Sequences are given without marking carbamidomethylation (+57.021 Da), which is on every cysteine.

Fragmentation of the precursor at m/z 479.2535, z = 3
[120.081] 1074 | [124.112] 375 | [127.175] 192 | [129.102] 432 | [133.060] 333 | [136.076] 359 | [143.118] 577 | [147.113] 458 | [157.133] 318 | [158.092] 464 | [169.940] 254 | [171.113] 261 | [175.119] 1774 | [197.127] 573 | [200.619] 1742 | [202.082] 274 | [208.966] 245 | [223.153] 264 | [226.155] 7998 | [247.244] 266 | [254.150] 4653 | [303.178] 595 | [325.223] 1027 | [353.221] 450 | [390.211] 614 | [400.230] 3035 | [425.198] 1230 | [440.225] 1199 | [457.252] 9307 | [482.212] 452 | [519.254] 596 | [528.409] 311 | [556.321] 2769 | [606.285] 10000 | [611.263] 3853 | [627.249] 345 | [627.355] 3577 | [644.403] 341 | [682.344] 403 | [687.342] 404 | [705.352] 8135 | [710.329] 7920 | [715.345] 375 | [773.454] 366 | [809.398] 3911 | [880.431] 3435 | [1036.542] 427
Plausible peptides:
#1 (+43.01)-MLHGEVVAVGPGAR, very likely, 85%
Chemical formula: C61H102N20O18S; Calculated monoisotopic mass: 1434.7402 Da; Mass error: -1.0 ppm; Bond coverage: 10 of 13; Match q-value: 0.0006; From protein: 10 kDa heat shock protein, mitochondrial (Hsp10, A0A7G9U7K3); Species: Trichoplusia ni
Peak annotations:
ion	m/z
y5	457.25
b6	710.33
int. VGP	254.15
b7	809.40
b5	611.26
y7	627.36
b8	880.43
y4	400.23
y6	556.32
y1	175.12
y4^2+	200.62
b3	425.20
y5-NH3	440.23
y3	303.18
int. VA-CO	143.12
y1-NH3	158.09
b4	482.21
int. VA	171.11

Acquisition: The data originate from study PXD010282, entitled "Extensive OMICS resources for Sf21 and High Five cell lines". Species listed for the study: Spodoptera frugiperda and Trichoplusia ni. Sample conditions: strain: High Five; material: cells; extract: tryptic peptides, high pH reversed-phase prefractionated; method: MaxQuant Andromeda peak list, HCD FTMS. Proteins were digested with trypsin. The peak lists were processed by MaxQuant, which moves fragments of known charge to their 1+ m/z.